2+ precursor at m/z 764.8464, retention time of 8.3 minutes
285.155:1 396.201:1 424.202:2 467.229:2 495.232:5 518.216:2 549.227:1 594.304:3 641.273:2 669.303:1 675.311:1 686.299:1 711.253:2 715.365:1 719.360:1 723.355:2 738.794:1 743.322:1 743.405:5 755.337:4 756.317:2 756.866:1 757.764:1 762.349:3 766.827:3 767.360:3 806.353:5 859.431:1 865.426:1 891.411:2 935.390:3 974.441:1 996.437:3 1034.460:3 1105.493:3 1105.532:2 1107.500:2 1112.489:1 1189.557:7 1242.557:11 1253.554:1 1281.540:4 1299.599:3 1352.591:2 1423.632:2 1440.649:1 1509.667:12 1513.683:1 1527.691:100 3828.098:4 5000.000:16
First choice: SAQHAVEMQQEDR
Probability correct: 99%
Molecular formula: C60H97N21O24S
Theoretical neutral mass: 1527.6736 Da
Error: +3.0 ppm
Explained intensity: 18%
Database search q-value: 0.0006
Precursor neutral mass: 1527.678 Da
Residues whose order the peaks leave open: S1-Q3, Q9-R13
Peak assignments: 1242.557 [y10] | 806.353 [y6] | 495.232 [b5] | 1105.493 [y9] | 935.390 [y7] | 594.304 [b6] | 1034.460 [y8] | 1423.632 [y12-H2O] | 1352.591 [y11-H2O] | 723.355 [b7] | 424.202 [b4] | 396.201 [a4] | 675.311 [y5]

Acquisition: In terms of species, the sample is from Adineta vaga. Protease: trypsin. Run on timsTOF Pro.